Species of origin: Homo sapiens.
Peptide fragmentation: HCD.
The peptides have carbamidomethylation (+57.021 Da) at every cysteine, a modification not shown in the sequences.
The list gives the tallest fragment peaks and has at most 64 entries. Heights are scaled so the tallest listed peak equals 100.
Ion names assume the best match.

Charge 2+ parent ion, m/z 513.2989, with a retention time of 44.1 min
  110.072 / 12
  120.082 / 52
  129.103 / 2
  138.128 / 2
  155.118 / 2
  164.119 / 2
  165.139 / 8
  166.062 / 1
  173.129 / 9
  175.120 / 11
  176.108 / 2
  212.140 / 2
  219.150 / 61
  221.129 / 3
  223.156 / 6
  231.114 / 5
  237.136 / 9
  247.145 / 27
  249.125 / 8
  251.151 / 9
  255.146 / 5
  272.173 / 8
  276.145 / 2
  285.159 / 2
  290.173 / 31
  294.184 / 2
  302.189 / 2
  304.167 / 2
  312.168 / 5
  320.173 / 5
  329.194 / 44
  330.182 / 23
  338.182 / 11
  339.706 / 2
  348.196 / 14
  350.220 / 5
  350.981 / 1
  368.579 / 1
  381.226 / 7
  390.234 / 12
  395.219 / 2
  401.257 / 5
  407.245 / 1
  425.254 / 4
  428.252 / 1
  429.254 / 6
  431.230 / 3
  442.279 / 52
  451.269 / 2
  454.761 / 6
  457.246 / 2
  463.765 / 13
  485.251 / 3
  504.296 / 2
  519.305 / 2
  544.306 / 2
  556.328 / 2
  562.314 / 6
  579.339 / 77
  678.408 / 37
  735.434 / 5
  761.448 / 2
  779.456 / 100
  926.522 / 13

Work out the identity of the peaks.
110.072 immonium H, 120.082 immonium F, 175.120 y(1), 219.150 a(2), 221.129 internal-FT-28, 223.156 internal-HL-28, 231.114 internal-FT-18, 237.136 internal-VH, 247.145 b(2), 249.125 internal-FT, 251.151 internal-HL, 255.146 y(2)-17, 272.173 y(2), 290.173 y(5)(2+), 312.168 y(3)-17, 320.173 internal-TVH-18, 329.194 y(3), 330.182 b(3)-18, 338.182 internal-TVH, 339.706 y(6)(2+), 348.196 b(3), 350.220 internal-VHL, 381.226 y(7)-18(2+), 390.234 y(7)(2+), 407.245 internal-VHLG, 425.254 y(4)-17, 429.254 b(4)-18, 442.279 y(4), 451.269 internal-TVHL, 454.761 y(8)-18(2+), 463.765 y(8)(2+), 485.251 internal-FTVH, 504.296 precursor-18(2+), 562.314 y(5)-17, 579.339 y(5), 678.408 y(6), 761.448 y(7)-18, 779.456 y(7), 926.522 y(8)

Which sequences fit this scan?
VFTVHLGPR [99%]

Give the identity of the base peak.
The signal at m/z 779.456 is annotated y(7): the last 7 residues (TVHLGPR), charge 1+.

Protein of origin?
Cytochrome P450 2B6 (CYP2B6, P20813), residues 65 to 73.